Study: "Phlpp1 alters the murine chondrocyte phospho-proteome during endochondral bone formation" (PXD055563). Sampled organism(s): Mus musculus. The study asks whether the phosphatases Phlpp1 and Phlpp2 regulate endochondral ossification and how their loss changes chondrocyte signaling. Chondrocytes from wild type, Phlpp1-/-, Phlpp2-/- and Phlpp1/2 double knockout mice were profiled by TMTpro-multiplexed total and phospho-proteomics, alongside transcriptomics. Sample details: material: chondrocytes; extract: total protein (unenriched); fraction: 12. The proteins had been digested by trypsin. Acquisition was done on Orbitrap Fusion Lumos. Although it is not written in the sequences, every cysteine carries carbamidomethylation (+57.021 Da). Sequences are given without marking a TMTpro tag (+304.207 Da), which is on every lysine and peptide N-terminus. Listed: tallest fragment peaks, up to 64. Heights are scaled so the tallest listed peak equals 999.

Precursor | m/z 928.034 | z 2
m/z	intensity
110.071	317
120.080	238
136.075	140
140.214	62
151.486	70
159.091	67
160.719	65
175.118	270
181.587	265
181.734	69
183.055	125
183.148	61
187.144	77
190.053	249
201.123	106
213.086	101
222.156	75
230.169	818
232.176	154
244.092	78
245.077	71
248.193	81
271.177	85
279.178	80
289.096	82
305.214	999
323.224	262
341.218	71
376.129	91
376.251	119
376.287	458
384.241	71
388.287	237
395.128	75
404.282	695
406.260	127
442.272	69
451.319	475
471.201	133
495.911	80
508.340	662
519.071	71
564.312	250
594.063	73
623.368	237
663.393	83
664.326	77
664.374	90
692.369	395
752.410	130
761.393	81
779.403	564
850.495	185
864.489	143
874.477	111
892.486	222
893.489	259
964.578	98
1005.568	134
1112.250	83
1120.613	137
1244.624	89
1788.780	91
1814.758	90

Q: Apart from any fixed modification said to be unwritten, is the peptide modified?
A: Nope.

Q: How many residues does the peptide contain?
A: Length: 11 residues.

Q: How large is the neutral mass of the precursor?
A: Computed: 1854.053 Da. Method: (m/z − 1.00728) × 2.

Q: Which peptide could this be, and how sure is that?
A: VCQSLINLDGK
Assignment confidence: firm, 99%
Alternative assignments: nothing close

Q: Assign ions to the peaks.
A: 305.21 = whole tag, 404.28 = b1, 508.34 = y2, 779.40 = b4, 451.32 = y1, 376.29 = a1, 692.37 = b3, 564.31 = b2, 623.37 = y3, 892.49 = b5, 850.50 = y5, 864.49 = a5, 1005.57 = b6, 874.48 = b5-18, 376.13 = int CQS, 664.37 = a3, 761.39 = b4-18, 341.22 = int LIN

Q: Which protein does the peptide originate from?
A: Type 2 phosphatidylinositol 4,5-bisphosphate 4-phosphatase (Pip4p2, Q9CZX7), residues 60 to 70.

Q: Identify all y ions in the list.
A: y1, y2, y3 and y5.

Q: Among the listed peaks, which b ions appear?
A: b1, b2, b3, b4, b5 and b6.